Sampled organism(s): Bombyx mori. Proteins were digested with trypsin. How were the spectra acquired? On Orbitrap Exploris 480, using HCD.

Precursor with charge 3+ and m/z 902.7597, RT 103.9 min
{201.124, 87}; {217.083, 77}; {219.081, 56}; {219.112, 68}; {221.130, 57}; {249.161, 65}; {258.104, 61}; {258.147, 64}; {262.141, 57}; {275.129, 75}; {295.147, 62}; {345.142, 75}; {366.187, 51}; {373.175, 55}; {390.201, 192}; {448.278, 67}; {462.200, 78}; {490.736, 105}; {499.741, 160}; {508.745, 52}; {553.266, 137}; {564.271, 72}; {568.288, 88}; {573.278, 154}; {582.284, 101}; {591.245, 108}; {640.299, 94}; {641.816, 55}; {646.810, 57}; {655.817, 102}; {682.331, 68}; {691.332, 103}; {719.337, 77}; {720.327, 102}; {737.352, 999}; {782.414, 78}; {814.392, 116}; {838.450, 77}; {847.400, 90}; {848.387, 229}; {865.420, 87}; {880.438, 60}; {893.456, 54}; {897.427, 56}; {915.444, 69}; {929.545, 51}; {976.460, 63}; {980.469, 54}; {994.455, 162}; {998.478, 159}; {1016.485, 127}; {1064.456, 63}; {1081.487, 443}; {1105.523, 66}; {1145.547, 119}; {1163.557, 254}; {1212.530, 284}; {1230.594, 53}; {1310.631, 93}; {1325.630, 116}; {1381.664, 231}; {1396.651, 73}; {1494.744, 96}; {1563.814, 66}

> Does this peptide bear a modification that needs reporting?
No reportable modification.

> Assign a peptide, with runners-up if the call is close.
* YIGHSQGATTFFALMSEQPSYNEK [very strong, 99%]

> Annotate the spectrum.
| m/z | ion |
|---|---|
| 737.352 | y6 |
| 1081.487 | y9 |
| 1212.530 | y10 |
| 1163.557 | b11 |
| 1381.664 | b13 |
| 848.387 | y7-NH3 |
| 390.201 | y3 |
| 994.455 | y8 |
| 499.741 | b10-H2O++ |
| 998.478 | b10-H2O |
| 573.278 | b11-H2O++ |
| 553.266 | y4 |
| 1016.485 | b10 |
| 1145.547 | b11-H2O |
| 814.392 | b8 |
| 591.245 | PSYNE internal |
| 691.332 | b13++ |
| 720.327 | y6-NH3 |
| 655.817 | b12++ |
| 582.284 | b11++ |
| 1494.744 | b14 |
| 640.299 | y5 |
| 1310.631 | b12 |
| 847.400 | y7-H2O |
| 462.200 | PSYN internal |
| 719.337 | y6-H2O |
| 217.083 | SE internal |
| 345.142 | SEQ internal |
| 1396.651 | y12 |
| 915.444 | b9 |
| 682.331 | b13-H2O++ |
| 249.161 | a2 |
| 258.147 | y2-H2O |
| 976.460 | b18-H2O++ |
| 1064.456 | y9-NH3 |
| 295.147 | FF internal |
| 646.810 | b12-H2O++ |
| 219.081 | MS internal |
| 897.427 | b9-H2O |
| 373.175 | y3-NH3 |
| 508.745 | b10++ |
| 366.187 | FFA internal |

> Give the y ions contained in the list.
y3, y4, y5, y6, y8, y9, y10 and y12.

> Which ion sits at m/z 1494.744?
m/z 1494.744: b14, the first 14 residues (YIGHSQGATTFFAL), charge 1+.